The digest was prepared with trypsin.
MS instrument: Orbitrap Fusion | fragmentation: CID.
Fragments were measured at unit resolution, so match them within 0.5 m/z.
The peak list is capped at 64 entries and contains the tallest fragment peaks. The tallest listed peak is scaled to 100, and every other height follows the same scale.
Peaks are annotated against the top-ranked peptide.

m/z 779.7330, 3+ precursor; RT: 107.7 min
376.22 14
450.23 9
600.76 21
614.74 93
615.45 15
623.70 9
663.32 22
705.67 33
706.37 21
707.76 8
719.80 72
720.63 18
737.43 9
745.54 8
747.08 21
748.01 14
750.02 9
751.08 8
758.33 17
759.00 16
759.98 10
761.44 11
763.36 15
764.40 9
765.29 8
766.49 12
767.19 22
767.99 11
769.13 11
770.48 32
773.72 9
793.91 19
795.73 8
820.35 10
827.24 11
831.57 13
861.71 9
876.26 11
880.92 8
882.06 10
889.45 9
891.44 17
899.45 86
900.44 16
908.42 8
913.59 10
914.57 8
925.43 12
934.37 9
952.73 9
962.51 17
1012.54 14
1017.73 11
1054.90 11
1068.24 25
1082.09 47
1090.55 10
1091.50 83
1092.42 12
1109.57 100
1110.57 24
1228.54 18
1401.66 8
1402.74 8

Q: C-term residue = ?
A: Arginine [R].

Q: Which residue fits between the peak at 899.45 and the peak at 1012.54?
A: Here the gap is 113.09, a match for leucine or isoleucine (L/I) with its residue mass of 113.08.

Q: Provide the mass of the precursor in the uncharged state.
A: Mass (neutral) 2336.177 Da, computed as (m/z − 1.00728) × 3.

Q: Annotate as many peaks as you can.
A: 450.23 is y(9) 2+ | 614.74 is b(8) 2+ | 623.70 is y(12) 2+ | 663.32 is b(9) 2+ | 719.80 is b(10) 2+ | 773.72 is prec-H2O 3+ | 820.35 is b(4) | 831.57 is b(13)-H2O 2+ | 891.44 is b(5) | 899.45 is y(9) | 900.44 is y(9) isotope | 925.43 is b(15) 2+ | 962.51 is b(6) | 1012.54 is y(10) | 1082.09 is b(18) 2+ | 1091.50 is b(7) | 1092.42 is b(7) isotope | 1109.57 is y(11) | 1110.57 is y(11) isotope | 1228.54 is b(8)

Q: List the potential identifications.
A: [TMT6plex]-WEQFAAEHPLPGSGLPTDR (0.99)